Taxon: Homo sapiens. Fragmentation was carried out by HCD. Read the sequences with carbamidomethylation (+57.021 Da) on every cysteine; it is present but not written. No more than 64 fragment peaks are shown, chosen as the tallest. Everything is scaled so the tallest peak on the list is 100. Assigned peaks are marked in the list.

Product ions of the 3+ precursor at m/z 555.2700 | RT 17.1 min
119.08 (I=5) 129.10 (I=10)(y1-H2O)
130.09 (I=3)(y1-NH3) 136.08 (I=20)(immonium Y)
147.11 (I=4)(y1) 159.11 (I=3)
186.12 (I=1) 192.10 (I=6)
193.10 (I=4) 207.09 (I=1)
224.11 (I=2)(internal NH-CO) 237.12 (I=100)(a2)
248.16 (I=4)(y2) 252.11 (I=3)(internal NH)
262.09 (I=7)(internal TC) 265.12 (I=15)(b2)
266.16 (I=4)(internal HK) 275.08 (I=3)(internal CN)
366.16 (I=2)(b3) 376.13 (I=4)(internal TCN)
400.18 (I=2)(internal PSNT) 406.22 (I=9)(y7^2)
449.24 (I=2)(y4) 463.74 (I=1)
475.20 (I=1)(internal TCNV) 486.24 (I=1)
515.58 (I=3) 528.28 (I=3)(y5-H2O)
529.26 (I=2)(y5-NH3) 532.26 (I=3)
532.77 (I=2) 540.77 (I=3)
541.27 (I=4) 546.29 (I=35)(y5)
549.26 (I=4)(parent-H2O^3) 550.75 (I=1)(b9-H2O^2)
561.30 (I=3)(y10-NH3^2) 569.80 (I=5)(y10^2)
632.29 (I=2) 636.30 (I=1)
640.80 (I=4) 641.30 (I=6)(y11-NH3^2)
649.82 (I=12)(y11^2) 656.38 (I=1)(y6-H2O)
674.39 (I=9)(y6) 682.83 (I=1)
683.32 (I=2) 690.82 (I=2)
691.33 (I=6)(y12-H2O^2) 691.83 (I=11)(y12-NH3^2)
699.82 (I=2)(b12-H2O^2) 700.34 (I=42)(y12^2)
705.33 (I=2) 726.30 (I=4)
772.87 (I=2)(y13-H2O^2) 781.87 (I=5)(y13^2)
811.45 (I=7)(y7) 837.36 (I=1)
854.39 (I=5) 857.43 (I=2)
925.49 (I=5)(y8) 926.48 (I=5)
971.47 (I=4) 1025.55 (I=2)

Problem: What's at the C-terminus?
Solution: Lysine, i.e. K.

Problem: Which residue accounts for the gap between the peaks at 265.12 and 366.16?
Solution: Gap of 101.04 observed, consistent with residue mass 101.05 for threonine (T).

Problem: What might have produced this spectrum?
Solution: TYTCNVNHKPSNTK (90%)

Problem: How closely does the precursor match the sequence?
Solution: That is an error of +5.9 ppm, since the calculated m/z is 555.2667.

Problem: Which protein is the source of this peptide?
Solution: Immunoglobulin heavy constant gamma 3 (IGHG3, P01860), residues 80 to 93.

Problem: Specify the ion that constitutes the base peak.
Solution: The annotation at m/z 237.12 is a2, which stands for the first 2 residues (TY), charge 1+, minus CO.

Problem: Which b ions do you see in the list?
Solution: b2 and b3.